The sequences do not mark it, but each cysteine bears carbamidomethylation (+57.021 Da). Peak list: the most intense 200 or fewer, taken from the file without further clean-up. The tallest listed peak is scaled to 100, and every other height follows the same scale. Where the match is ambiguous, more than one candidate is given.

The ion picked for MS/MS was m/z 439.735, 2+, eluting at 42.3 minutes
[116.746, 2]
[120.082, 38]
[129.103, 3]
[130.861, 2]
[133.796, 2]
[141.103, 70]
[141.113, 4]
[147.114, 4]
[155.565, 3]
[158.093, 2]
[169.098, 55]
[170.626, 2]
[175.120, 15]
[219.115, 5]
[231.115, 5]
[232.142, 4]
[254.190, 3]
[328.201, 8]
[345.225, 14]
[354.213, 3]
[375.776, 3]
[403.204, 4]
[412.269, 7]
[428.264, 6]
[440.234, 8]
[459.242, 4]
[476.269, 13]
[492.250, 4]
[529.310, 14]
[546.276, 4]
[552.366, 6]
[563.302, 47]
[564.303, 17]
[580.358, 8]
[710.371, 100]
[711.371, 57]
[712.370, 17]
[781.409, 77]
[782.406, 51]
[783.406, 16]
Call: PAFSMGIR 0.99
Mods: none
Elemental formula: C39H63N11O10S
Intensity explained: 87%
Protein match: Protein CIMAP1D (CIMAP1D, Q3SX64)
Protein positions: 256-263
Neutral mass: 877.455 Da
Peak assignments: 710.371 y6, 781.409 y7, 141.103 a2, 711.371 y6 isotope, 169.098 b2, 782.406 y7 isotope, 563.302 y5, 120.082 Imm-F, 712.370 y6 2nd isotope, 564.303 y5 isotope, 783.406 y7 2nd isotope, 175.120 y1, 345.225 y3, 476.269 y4, 328.201 y3-NH3, 219.115 int. AF, 459.242 y4-NH3, 546.276 y5-NH3, 403.204 b4, 158.093 y1-NH3

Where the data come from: Source species: Homo sapiens. Fragment ions were generated by HCD.